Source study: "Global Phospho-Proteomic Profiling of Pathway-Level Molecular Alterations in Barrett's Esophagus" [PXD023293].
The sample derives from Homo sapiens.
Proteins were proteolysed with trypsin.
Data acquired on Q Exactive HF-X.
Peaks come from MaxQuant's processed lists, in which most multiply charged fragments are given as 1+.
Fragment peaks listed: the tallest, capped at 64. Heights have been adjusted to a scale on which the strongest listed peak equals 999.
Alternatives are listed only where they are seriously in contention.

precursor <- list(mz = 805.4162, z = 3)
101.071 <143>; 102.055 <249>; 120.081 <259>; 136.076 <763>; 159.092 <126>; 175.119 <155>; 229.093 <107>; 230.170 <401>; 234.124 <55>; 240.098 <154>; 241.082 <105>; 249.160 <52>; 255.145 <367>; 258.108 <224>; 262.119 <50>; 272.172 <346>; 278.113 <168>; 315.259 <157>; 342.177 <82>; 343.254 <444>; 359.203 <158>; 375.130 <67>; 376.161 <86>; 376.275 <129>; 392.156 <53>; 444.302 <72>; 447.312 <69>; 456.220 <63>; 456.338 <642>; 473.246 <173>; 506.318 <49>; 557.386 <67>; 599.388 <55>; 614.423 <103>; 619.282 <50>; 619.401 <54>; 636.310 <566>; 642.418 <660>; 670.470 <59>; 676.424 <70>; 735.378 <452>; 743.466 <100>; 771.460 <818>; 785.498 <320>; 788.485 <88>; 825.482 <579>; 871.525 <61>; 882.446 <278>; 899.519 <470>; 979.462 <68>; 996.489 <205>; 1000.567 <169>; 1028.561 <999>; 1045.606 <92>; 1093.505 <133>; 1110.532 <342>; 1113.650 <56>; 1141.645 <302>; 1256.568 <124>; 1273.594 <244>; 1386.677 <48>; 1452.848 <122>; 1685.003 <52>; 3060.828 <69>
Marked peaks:
| m/z | ion |
|---|---|
| 175.12 | y1 +R |
| 272.17 | y2 +P |
| 359.20 | y3 +S |
| 473.25 | y4 +N |
| 636.31 | y5 +Y |
| 735.38 | y6 +V |
| 882.45 | y7 +F |
| 996.49 | y8 +N |
| 1110.53 | y9 +N |
| 1273.59 | y10 +Y |
| 1386.68 | y11 +L |
| 343.25 | b1 +(tmt)-L |
| 456.34 | b2 +L |
| 642.42 | b3 +W |
| 771.46 | b4 +E |
| 899.52 | b5 +Q |
| 1028.56 | b6 +E |
| 1141.65 | b7 +L |
| 255.15 | y2-NH3 |
| 342.18 | y3-NH3 |
| 456.22 | y4-NH3 |
| 619.28 | y5-NH3 |
| 979.46 | y8-NH3 |
| 1093.51 | y9-NH3 |
| 1256.57 | y10-NH3 |
| 315.26 | a1 |
| 614.42 | a3 |
| 743.47 | a4 |
| 871.53 | a5 |
| 1000.57 | a6 |
| 1113.65 | a7 |
| 229.09 | NN internal |
| 234.12 | NF-CO internal |
| 240.10 | EQ-H2O internal |
| 258.11 | EQ internal |
| 262.12 | NF internal |
| 278.11 | YN internal |
| 376.16 | NNF internal |
| 392.16 | YNN internal |
| 101.07 | imm Q |
| 102.06 | imm E |
| 120.08 | imm F |
| 136.08 | imm Y |
| 159.09 | imm W |
| 230.17 | whole tag |
Best hit: (tmt)-LLWEQELYNNFVYNSPR
Probability: 0.99
Formula: C110[13C]4H165N26[15N]O31 | Precursor mass error: -0.1 ppm | Bonds covered: 16 of 16 | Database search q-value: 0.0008 | Protein match: Actin nucleation-promoting factor WASL (WASL, O00401) | Location: 88-104 | Organism: Homo sapiens | Order taken from the database: none